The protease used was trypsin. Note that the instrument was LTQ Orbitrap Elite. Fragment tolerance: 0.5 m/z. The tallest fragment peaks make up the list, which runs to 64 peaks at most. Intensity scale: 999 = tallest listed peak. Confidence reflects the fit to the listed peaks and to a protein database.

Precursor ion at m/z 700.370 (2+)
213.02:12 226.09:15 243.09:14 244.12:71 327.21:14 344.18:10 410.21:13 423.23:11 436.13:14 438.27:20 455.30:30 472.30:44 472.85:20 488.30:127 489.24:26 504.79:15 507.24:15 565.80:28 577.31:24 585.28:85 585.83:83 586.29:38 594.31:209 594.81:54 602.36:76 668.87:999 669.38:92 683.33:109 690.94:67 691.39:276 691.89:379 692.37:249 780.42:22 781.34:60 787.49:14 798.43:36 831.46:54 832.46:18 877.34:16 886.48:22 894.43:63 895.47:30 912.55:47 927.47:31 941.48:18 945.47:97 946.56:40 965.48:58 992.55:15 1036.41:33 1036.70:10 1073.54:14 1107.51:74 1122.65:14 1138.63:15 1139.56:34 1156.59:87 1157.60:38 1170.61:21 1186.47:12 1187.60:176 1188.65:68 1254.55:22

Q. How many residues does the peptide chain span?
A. Peptide length = 13 residues.

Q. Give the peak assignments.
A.
y2: 244.12
y4: 488.30
y5: 602.36
y7: 831.46
y8: 945.47
y10(2+): 565.80
y11: 1187.60
y11(2+): 594.31
b5: 455.30
b8: 798.43
b9: 912.55
b11: 1156.59
y8-H2O: 927.47
y11-NH3: 1170.61
b5-NH3: 438.27
b8-H2O: 780.42
b8-NH3: 781.34
b9-H2O: 894.43
b11-H2O: 1138.63
b11-NH3: 1139.56
y5-NH3 or y11-H2O(2+): 585.28
prec-H2O(2+): 691.39
y4 iso1: 489.24
y7 iso1: 832.46
y8 iso1: 946.56
b11 iso1: 1157.60
y11 iso1: 1188.65

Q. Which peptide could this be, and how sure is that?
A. IVGGQNTQNPFPK (0.99)

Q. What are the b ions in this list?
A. b5, b8, b9 and b11.

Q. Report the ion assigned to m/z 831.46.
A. What appears at m/z 831.46 is y7, namely the last 7 residues (TQNPFPK), charge 1+.

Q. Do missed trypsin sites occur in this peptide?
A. There are none.